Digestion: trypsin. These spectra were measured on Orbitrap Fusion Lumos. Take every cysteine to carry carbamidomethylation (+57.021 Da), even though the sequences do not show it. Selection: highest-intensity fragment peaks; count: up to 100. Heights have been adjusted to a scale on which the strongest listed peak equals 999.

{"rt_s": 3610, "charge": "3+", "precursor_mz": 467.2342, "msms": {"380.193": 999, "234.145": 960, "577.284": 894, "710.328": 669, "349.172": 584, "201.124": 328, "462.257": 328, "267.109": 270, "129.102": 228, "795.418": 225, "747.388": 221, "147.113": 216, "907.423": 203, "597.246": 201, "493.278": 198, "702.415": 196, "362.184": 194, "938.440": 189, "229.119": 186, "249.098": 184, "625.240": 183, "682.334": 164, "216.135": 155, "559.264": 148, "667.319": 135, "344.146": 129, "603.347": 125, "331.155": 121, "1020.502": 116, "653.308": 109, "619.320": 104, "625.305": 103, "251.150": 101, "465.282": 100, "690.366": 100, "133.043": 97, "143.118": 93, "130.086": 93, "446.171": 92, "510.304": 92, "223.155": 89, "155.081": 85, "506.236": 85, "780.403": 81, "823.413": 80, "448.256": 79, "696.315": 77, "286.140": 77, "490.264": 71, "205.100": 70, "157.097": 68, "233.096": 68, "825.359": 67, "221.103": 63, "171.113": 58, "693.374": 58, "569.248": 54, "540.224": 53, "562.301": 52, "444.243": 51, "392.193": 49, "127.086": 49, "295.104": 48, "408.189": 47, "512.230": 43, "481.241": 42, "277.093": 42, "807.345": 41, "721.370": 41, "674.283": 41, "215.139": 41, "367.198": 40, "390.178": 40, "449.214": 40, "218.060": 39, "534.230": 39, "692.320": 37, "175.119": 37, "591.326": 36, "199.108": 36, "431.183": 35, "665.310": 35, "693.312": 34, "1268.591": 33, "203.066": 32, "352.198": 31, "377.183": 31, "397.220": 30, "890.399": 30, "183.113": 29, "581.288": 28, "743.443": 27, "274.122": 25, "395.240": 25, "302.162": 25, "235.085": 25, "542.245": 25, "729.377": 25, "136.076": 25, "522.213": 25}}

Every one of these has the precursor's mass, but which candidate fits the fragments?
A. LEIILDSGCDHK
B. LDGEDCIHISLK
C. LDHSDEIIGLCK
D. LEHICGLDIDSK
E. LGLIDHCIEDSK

D, i.e. LEHICGLDIDSK. Totals of matched b and y ions: 1 for A, 3 for B, 2 for C, 15 for D and 4 for E.

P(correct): 99%
Peak assignments: 129.102: y1-H2O, 130.086: y1-NH3, 133.043: immonium C(cam), 143.118: internal GL-CO, 147.113: y1, 171.113: internal GL, 201.124: internal LD-CO, 203.066: internal DS, 215.139: a2, 216.135: y2-H2O, 218.060: internal CG, 223.155: internal HI-CO, 229.119: internal LD, 234.145: y2, 249.098: internal EH-H2O, 251.150: internal HI, 267.109: internal EH, 274.122: internal IC, 286.140: internal GLD, 344.146: internal DID, 349.172: y3, 352.198: a3, 362.184: b3-H2O, 380.193: b3, 444.243: y4-H2O, 446.171: internal CGLD, 462.257: y4, 465.282: a4, 493.278: b4, 540.224: internal EHIC, 577.284: y5, 653.308: b5, 682.334: a6, 690.366: y6, 692.320: b6-H2O, 710.328: b6, 729.377: y7-H2O, 747.388: y7, 795.418: a7, 823.413: b7, 890.399: y8-NH3, 907.423: y8, 938.440: b8, 1020.502: y9, 1268.591: y11-H2O